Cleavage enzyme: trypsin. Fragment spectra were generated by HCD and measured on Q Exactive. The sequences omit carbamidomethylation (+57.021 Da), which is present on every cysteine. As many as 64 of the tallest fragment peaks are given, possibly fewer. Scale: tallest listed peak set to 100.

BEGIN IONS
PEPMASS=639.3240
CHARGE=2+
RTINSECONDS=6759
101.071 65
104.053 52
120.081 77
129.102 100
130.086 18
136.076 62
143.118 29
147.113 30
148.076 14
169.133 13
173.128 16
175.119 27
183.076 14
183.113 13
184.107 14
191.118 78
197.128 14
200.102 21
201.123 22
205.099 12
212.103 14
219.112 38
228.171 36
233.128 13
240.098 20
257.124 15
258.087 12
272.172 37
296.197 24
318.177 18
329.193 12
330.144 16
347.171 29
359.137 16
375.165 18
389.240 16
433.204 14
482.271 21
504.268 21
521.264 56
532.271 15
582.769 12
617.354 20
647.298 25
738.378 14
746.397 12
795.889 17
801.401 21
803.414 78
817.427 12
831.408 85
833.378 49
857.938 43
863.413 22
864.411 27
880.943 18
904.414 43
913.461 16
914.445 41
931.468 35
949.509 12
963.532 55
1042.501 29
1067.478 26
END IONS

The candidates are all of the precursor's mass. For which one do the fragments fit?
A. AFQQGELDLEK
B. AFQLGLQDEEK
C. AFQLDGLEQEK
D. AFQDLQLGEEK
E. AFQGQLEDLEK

The answer is AFQQGELDLEK, option A. The b and y ion matches total 9 for A, 4 for B, 4 for C, 4 for D and 7 for E.

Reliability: 99%
Peak identities:
* 101.07 = Imm-Q
* 120.08 = Imm-F
* 129.10 = y1-H2O
* 130.09 = y1-NH3
* 147.11 = y1
* 191.12 = a2
* 219.11 = b2
* 330.14 = b3-NH3
* 347.17 = b3
* 389.24 = y3
* 504.27 = y4
* 521.26 = y9-H2O++
* 617.35 = y5
* 746.40 = y6
* 803.41 = y7
* 913.46 = y8-H2O
* 914.45 = y8-NH3
* 931.47 = y8
* 1042.50 = y9-NH3